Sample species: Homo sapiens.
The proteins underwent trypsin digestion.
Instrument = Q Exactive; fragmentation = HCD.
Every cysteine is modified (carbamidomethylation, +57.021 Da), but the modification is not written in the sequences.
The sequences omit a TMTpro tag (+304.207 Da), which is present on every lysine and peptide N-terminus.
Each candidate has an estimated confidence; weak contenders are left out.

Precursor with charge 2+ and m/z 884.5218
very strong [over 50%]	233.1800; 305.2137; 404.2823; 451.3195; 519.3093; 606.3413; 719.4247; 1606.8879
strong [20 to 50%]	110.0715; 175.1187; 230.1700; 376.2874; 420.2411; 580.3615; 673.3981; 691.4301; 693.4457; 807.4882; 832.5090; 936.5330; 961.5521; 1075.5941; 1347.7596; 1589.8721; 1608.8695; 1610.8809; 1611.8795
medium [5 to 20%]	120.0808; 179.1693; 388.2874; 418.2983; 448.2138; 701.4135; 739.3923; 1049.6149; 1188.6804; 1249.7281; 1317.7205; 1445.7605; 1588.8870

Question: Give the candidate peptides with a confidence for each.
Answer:
#1 VDSLLENLEK (confidence 0.99)

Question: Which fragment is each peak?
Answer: 305.2137 = whole tag; 376.2874 = a1; 404.2823 = b1; 451.3195 = y1; 519.3093 = b2; 580.3615 = y2; 606.3413 = b3; 691.4301 = a4; 693.4457 = y3; 701.4135 = b4-H2O; 719.4247 = b4; 807.4882 = y4; 832.5090 = b5; 936.5330 = y5; 961.5521 = b6; 1049.6149 = y6; 1075.5941 = b7; 1188.6804 = b8; 1249.7281 = y8; 1317.7205 = b9

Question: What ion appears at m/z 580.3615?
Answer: m/z: 580.3615 | Ion: y2 | Description: the last 2 residues (EK), charge 1+

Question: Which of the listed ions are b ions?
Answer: b1, b2, b3, b4, b5, b6, b7, b8 and b9.